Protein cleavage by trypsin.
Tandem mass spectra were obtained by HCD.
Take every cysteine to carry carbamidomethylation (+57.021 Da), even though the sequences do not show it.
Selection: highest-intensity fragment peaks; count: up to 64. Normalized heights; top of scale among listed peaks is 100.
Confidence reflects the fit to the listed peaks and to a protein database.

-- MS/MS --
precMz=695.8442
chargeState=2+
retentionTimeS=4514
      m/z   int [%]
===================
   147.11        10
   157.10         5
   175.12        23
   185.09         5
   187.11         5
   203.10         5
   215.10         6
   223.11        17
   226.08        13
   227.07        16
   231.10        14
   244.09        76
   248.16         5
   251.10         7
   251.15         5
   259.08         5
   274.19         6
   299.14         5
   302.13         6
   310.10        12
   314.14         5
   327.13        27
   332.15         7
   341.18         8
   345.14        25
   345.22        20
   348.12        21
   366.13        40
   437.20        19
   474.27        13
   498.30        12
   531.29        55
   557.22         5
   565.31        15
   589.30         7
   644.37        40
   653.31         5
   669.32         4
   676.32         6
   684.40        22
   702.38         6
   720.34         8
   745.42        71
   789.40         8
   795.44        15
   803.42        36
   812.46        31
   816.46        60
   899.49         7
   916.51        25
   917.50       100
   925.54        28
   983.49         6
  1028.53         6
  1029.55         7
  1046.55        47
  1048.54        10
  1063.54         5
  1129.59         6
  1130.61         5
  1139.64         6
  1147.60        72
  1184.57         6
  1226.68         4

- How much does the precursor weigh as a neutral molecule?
  It comes to 1389.674 Da, via (m/z − 1.00728) × 2.

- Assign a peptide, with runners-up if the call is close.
  DQTETATLGEAVR
Reliability: 99%

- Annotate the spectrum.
  175.12 y1+
203.10 int(TE-CO)
226.08 b2-H2O+
227.07 b2-NH3+
231.10 int(TE)
244.09 b2+
274.19 y2+
302.13 int(ETA)
314.14 int(TET-H2O)
327.13 b3-H2O+
332.15 int(TET)
345.14 b3+
345.22 y3+
474.27 y4+
531.29 y5+
557.22 b5-H2O+
644.37 y6+
745.42 y7+
816.46 y8+
899.49 y9-H2O+
917.50 y9+
1028.53 y10-H2O+
1046.55 y10+
1129.59 y11-H2O+
1147.60 y11+

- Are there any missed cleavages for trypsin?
  No.

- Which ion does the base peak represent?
  The peak at m/z 917.50 is y9+: the last 9 residues (TATLGEAVR), charge 1+.

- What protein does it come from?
  Outer membrane protein (B9G79_05480, A0A1Z3ND74, Bdellovibrio bacteriovorus), residues 142 to 154.

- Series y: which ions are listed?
  y1, y2, y3, y4, y5, y6, y7, y8, y9, y10 and y11.